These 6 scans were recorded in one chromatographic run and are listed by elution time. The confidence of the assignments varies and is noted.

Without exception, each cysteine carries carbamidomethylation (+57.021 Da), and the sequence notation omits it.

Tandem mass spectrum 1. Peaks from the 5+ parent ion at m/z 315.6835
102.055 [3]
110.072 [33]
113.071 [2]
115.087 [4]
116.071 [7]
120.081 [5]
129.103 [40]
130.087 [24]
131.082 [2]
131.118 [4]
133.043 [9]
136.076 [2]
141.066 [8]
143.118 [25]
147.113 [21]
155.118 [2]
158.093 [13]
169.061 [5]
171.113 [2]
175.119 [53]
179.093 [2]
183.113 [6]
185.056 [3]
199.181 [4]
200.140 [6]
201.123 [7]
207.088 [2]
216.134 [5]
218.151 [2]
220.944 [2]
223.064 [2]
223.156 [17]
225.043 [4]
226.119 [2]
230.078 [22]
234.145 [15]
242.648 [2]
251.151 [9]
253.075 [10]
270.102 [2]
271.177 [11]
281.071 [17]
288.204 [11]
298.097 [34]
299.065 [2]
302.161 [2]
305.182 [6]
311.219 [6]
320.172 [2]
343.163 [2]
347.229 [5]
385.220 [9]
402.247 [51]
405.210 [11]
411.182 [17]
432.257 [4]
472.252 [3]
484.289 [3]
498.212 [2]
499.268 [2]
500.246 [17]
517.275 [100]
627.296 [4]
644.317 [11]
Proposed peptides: not identified

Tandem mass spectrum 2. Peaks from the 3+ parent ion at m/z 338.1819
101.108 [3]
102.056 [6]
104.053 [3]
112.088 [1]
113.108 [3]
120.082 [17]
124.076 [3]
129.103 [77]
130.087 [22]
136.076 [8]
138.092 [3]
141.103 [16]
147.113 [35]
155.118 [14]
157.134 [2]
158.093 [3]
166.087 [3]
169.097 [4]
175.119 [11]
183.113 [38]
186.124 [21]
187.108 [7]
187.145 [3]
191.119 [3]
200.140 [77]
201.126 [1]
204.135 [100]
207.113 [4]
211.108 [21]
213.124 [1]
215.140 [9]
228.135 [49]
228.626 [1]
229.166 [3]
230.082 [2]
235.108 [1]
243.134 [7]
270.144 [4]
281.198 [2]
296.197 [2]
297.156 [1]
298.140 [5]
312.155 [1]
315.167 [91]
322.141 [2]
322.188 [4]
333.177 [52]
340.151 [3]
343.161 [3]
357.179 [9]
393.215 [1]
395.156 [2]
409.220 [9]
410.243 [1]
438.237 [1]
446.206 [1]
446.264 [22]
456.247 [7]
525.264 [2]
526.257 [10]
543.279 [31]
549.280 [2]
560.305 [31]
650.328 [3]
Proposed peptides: unknown

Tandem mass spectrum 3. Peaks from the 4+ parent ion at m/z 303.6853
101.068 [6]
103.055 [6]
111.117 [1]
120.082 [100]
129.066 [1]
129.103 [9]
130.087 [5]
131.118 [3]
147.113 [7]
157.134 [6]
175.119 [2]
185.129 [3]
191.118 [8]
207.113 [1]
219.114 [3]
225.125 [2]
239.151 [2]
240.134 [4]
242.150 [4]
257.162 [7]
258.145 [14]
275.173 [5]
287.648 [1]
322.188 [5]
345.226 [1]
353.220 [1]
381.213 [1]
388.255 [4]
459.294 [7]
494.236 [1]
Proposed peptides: unknown

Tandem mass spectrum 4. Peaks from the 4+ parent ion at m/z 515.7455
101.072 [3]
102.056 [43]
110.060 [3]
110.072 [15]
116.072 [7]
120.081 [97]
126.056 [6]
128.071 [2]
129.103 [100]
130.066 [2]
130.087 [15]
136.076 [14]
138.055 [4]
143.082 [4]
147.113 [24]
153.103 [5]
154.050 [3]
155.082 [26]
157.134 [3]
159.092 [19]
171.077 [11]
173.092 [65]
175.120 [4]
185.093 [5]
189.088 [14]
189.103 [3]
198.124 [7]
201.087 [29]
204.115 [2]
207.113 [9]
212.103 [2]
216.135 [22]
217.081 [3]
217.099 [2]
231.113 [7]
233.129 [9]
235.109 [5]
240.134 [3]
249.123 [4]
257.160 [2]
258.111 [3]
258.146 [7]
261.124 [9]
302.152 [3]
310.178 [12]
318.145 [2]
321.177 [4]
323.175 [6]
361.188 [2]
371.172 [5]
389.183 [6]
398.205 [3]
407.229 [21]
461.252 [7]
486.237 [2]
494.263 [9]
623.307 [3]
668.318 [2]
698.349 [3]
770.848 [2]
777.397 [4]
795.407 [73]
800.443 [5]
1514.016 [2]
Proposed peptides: no reliable match

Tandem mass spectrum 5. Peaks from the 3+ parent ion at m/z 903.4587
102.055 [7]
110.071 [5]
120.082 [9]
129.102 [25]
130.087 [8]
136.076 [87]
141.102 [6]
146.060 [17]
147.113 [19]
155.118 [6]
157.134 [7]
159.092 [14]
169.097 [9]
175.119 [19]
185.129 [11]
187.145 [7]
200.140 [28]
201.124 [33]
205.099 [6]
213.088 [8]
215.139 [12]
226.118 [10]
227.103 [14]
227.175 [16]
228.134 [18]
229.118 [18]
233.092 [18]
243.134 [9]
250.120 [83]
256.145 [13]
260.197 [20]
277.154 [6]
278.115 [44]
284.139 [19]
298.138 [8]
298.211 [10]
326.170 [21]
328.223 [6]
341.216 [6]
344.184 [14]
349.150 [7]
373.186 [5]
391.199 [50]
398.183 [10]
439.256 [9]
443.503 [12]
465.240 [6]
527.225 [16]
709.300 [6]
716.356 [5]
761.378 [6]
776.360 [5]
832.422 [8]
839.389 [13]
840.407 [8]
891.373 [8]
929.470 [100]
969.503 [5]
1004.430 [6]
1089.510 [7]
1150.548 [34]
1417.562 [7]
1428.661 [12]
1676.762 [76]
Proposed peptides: unassigned

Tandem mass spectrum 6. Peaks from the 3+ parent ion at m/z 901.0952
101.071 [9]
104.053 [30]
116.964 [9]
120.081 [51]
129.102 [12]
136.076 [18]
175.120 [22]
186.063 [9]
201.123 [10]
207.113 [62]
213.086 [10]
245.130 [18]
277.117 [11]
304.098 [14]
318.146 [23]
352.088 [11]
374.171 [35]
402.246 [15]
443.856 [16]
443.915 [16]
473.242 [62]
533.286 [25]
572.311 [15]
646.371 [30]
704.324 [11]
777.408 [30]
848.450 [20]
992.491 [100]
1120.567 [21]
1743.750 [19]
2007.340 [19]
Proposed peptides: {"SFTEPFEVVMGDIEGAGSAMIMQVR": "90%"}
Elemental formula: C117H185N29O38S3; Cleavages seen: 8 of 24
Fragment assignments:
  992.491 y9
  473.242 int(PFEV)
  207.113 a2
  120.081 Imm-F
  374.171 int(EPF)
  777.408 y6
  646.371 y5
  104.053 Imm-M
  533.286 y4
  318.146 b3-H2O
  175.120 y1
  1120.567 y11
  848.450 y7
  245.130 int(PF)
  402.246 y3
  572.311 int(PFEVV)
  304.098 int(MGD)
  277.117 int(FE)
  101.071 Imm-Q

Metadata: Peptides were produced with trypsin as the protease. MS used: Q Exactive.